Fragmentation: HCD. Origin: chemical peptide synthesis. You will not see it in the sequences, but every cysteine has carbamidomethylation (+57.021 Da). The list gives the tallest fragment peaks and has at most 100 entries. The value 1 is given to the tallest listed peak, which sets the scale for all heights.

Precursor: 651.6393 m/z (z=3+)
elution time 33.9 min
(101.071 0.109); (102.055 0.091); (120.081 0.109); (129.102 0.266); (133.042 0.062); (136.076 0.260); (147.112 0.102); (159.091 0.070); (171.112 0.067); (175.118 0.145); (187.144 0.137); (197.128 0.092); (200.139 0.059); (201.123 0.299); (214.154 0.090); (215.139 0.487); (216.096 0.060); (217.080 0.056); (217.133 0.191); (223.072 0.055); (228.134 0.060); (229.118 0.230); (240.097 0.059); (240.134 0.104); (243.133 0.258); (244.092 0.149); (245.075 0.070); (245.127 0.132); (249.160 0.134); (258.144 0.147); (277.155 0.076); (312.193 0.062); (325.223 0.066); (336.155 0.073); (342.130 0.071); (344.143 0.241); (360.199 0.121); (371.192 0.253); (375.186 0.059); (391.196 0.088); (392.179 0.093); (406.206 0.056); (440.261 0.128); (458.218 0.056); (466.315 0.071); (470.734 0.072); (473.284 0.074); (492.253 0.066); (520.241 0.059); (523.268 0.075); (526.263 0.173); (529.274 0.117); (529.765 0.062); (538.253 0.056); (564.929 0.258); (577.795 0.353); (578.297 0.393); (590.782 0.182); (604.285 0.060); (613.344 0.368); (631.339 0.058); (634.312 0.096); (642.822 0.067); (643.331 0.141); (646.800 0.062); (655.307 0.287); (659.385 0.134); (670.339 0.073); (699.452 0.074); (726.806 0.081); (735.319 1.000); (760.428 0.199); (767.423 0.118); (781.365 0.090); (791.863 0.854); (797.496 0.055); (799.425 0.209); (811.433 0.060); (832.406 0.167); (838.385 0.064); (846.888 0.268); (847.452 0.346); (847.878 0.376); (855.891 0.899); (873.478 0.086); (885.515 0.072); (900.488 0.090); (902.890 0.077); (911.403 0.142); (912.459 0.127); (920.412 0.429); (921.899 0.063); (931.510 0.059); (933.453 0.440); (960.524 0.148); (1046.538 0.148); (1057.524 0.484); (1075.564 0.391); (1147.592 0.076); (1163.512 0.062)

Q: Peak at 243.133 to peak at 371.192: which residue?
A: The separation is 128.059, consistent with glutamine (Q) at residue mass 128.059.

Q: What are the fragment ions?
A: y1 at 175.118; y8^2 at 526.263; y9^2 at 590.782; y10^2 at 655.307; y11^2 at 735.319; y12^2 at 791.863; y13^2 at 855.891; y14^2 at 920.412; b2 at 243.133; b3 at 371.192; y11-NH3^2 at 726.806; y13-H2O^2 at 846.888; y14-H2O^2 at 911.403; a2 at 215.139; Imm-Q at 101.071; Imm-E at 102.055; Imm-F at 120.081; Imm-C(cam) at 133.042

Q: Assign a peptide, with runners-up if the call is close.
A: LEQLCEEFSEEERVR
Certainty: 99%

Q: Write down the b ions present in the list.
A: b2 and b3.

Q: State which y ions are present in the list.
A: y1, y8, y9, y10, y11, y12, y13 and y14.

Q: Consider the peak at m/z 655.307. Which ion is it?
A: At m/z 655.307: y10^2, corresponding to the last 10 residues (EEFSEEERVR), charge 2+.

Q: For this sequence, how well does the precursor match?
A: The calculated value is m/z 651.6388, and the resulting error is +0.8 ppm.